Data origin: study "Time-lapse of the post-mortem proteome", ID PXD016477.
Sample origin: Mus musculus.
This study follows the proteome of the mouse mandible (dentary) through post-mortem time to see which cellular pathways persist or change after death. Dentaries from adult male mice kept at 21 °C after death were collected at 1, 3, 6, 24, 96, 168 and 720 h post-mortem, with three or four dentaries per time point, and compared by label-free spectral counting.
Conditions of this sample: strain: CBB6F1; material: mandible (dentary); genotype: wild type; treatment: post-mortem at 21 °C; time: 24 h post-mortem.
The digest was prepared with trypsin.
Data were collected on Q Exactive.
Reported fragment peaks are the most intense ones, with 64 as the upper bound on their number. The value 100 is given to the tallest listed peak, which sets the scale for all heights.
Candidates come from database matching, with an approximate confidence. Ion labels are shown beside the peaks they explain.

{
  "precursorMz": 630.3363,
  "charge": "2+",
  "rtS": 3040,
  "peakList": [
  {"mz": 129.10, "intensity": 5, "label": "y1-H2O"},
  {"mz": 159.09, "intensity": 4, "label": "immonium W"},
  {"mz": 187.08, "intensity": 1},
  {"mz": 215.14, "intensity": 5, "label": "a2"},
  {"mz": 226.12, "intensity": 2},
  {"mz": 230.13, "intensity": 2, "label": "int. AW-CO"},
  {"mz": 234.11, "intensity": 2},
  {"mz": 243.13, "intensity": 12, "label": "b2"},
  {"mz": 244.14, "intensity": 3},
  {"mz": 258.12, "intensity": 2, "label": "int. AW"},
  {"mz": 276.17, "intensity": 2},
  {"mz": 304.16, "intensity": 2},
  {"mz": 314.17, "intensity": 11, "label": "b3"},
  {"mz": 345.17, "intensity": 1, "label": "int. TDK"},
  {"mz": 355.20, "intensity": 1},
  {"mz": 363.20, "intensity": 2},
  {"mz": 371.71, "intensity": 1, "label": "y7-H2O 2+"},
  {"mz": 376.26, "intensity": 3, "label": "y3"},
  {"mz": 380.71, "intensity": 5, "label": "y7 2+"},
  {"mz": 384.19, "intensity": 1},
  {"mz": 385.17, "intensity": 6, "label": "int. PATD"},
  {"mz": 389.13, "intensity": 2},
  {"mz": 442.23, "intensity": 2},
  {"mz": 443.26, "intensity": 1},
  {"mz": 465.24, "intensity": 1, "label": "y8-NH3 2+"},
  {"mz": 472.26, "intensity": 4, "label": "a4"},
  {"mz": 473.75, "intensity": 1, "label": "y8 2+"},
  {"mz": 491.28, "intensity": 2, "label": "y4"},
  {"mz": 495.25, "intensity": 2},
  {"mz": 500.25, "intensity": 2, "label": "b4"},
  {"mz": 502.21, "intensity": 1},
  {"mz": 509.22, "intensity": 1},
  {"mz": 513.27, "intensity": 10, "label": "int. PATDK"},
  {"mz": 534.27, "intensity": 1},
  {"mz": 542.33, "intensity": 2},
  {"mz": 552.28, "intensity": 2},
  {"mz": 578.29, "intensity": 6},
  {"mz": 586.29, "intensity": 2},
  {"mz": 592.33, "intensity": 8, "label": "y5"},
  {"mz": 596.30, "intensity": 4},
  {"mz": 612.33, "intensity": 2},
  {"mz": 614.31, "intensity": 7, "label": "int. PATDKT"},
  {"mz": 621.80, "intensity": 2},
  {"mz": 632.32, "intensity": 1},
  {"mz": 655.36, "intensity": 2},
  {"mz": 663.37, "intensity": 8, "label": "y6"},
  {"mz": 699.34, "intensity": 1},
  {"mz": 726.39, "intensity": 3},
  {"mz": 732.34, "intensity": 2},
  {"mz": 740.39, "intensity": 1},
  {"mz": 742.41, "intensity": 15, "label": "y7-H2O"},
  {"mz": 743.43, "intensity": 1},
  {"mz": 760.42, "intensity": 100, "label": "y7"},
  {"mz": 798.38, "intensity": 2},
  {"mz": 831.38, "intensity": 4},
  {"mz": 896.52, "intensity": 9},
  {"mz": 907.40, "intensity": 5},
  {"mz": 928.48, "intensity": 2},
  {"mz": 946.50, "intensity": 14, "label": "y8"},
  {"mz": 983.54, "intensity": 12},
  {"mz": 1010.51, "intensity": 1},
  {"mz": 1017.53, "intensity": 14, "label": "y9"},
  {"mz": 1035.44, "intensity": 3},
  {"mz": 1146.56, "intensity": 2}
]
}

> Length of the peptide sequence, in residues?
11 residues long.

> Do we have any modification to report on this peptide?
No, nothing to report.

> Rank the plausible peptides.
LEAWPATDKTK (99%)

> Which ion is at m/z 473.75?
mz=473.75; ion=y8 2+; description=the last 8 residues (WPATDKTK), charge 2+